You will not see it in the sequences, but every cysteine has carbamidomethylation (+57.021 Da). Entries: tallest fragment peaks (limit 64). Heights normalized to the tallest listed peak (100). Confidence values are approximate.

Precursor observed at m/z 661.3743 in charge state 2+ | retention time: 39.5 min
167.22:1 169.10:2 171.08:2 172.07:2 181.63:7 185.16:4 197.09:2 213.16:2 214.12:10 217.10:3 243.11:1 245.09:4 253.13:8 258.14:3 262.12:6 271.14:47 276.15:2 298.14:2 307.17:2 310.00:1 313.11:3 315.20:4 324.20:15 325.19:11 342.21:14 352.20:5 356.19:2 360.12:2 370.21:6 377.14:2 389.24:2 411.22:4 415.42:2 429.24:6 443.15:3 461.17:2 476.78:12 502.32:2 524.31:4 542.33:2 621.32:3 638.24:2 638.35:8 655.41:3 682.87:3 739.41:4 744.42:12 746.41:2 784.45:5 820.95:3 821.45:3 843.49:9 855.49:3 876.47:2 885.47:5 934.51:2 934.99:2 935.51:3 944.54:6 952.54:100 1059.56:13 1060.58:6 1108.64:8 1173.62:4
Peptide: VNGVPAELLNPAK, probability 99%
Modified residues: none | Chemical formula: C59H100N16O18 | Monoisotopic mass: 1320.7402 Da | Precursor error: -4.6 ppm | Cleavages seen: 9 of 12 | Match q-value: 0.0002 | Protein: Phosphoenolpyruvate carboxykinase (ATP) (PCK1, P10963) | Species: Saccharomyces cerevisiae
Fragment annotation:
- 952.54: y9
- 271.14: b3
- 342.21: a4
- 476.78: y9^2
- 325.19: LNP internal
- 214.12: b2
- 1108.64: y11
- 253.13: b3-H2O
- 638.35: PAELLN internal
- 370.21: b4
- 429.24: y4
- 352.20: b4-H2O
- 784.45: y7
- 315.20: y3
- 411.22: PAEL internal
- 524.31: PAELL internal
- 935.51: y9-NH3
- 655.41: y6
- 855.49: y8
- 172.07: NG internal
- 298.14: PAE internal
- 197.09: b2-NH3
- 542.33: y5
- 169.10: PA internal
Probable co-eluting peptide: FNDTVNQLLEK/2 at m/z 660.84, with b2 262.12, y2 276.15, b3 377.14, y3 389.24, y4 502.32, y6 744.42, y7 843.49, y8 944.54, y9 1059.56, y10 1173.62

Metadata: organism=Saccharomyces cerevisiae. Experimental condition: strain: BY4741; material: isolated vacuoles; genotype: wild type; time: stationary phase. Proteolysis was carried out with trypsin. The instrument in this experiment was Orbitrap Eclipse; ions were fragmented by HCD.